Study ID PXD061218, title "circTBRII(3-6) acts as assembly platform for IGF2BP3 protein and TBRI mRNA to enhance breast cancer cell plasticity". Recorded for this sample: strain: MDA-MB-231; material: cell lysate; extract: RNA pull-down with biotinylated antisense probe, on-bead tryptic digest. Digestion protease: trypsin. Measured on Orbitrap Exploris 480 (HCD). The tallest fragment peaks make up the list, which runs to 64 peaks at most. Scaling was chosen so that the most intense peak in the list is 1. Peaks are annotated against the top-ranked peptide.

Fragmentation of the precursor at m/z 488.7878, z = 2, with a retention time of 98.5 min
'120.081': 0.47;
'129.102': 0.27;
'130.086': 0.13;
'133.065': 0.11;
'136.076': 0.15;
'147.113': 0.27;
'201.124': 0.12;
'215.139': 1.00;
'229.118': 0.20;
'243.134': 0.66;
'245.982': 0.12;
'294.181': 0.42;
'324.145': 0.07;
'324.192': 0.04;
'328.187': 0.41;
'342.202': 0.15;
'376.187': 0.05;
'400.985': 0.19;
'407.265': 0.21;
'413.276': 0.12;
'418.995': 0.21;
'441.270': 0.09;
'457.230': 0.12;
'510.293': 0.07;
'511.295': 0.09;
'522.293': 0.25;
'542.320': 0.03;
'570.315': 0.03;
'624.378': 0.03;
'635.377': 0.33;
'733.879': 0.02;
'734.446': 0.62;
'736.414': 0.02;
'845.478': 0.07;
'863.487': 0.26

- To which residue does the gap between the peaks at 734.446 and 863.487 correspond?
  Observed 129.041, residue mass 129.043, matched to glutamate (E).

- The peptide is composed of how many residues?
  8 amino acid residues.

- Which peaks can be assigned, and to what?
  147.113	y1 +K
294.181	y2 +F
407.265	y3 +I
522.293	y4 +D
635.377	y5 +I
734.446	y6 +V
863.487	y7 +E
243.134	b2 +LE
342.202	b3 +V
570.315	b5 +ID
129.102	y1-H2O
130.086	y1-NH3
845.478	y7-H2O
324.192	b3-H2O
215.139	a2
542.320	a5
201.124	internal EV-CO
229.118	internal EV
328.187	internal VID
376.187	internal DIF
441.270	internal VIDI
457.230	internal EVID
120.081	imm F

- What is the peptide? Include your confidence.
  LEVIDIFK (confidence 99%)